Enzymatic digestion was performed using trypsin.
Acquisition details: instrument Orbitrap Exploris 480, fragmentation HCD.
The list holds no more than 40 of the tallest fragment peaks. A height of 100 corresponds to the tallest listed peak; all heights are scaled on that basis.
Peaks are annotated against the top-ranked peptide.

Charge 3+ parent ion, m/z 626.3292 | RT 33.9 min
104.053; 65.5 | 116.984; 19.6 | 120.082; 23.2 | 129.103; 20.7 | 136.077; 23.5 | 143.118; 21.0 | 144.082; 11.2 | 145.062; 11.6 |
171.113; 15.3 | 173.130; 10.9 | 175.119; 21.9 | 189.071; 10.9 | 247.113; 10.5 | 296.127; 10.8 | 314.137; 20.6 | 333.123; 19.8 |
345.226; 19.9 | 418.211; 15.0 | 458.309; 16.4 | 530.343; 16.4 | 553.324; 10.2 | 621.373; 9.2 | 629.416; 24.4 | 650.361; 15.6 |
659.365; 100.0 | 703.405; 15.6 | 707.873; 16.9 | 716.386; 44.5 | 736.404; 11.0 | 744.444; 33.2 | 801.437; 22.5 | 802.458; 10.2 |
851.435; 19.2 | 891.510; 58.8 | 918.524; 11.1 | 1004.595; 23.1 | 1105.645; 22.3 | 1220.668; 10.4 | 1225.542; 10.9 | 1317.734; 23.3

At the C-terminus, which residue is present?
R, arginine.

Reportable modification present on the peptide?
No, none.

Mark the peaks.
175.119 = y1, 530.343 = y4, 629.416 = y5, 744.444 = y6, 891.510 = y7, 1004.595 = y8, 1105.645 = y9, 553.324 = y9^2, 1220.668 = y10, 1317.734 = y11, 659.365 = y11^2, 716.386 = y12^2, 801.437 = y14^2, 145.062 = b2, 333.123 = b4, 650.361 = y11-H2O^2, 707.873 = y12-NH3^2, 143.118 = internal GI-CO, 171.113 = internal GI, 189.071 = internal GM, 296.127 = internal PDT-H2O, 314.137 = internal PDT, 104.053 = immonium M, 120.082 = immonium F

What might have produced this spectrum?
* SGMGINPDTLFDVQVKR, probability 99%

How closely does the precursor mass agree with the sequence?
We calculate m/z 626.3244, so the error is +7.7 ppm.

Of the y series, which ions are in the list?
y1, y4, y5, y6, y7, y8, y9, y10, y11, y12 and y14.

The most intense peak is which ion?
m/z 659.365 = y11^2; the last 11 residues (PDTLFDVQVKR), charge 2+.